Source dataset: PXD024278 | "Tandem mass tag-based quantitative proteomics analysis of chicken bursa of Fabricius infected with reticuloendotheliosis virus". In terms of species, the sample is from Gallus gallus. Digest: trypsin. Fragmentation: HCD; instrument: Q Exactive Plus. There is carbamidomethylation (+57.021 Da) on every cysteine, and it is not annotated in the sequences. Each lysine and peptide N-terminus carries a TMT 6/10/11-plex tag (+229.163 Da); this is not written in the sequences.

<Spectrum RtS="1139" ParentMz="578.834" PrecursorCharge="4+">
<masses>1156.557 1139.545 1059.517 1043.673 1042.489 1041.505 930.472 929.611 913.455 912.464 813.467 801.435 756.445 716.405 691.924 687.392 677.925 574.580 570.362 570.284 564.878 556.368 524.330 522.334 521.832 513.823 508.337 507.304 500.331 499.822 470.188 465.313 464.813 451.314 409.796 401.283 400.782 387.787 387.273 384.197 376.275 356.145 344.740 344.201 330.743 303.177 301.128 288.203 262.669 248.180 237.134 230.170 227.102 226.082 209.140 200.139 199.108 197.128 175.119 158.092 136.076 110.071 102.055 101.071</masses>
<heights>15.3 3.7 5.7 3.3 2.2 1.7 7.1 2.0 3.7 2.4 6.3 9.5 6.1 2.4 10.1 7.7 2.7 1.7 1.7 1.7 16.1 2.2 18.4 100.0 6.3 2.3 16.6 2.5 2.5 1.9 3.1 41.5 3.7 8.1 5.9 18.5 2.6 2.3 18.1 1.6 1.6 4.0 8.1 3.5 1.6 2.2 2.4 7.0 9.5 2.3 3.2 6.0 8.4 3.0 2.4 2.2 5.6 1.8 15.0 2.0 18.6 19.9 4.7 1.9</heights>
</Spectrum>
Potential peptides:
#1 KTLQNLPEENYHVLR [99%]
Matched intensity: 78% | Cleavages seen: 12 of 14 | Measured neutral mass: 2311.307 Da | Stretches of unproven order: K1-T2, L6-P7
Fragment ions: 101.071: Q immonium, 102.055: E immonium, 110.071: H immonium, 136.076: Y immonium, 158.092: y1-NH3, 175.119: y1, 199.108: internal-PE-CO, 209.140: internal-HV-CO, 227.102: internal-PE, 230.170: whole tag, 237.134: internal-HV, 262.669: y4^2, 288.203: y2, 301.128: internal-YH, 344.201: y5^2, 344.740: b2^2, 356.145: internal-PEE, 387.273: y3, 401.283: b3^2, 465.313: b4^2, 470.188: internal-PEEN, 507.304: y4-NH3, 513.823: b5-NH3^2, 522.334: b5^2, 524.330: y4, 570.362: b6-NH3^2, 574.580: precursor-NH3^4, 687.392: y5, 691.924: b8^2, 756.445: b9^2, 801.435: y6, 813.467: b10^2, 912.464: y7-H2O, 913.455: y7-NH3, 929.611: b4, 930.472: y7, 1041.505: y8-H2O, 1042.489: y8-NH3, 1059.517: y8, 1139.545: y9-NH3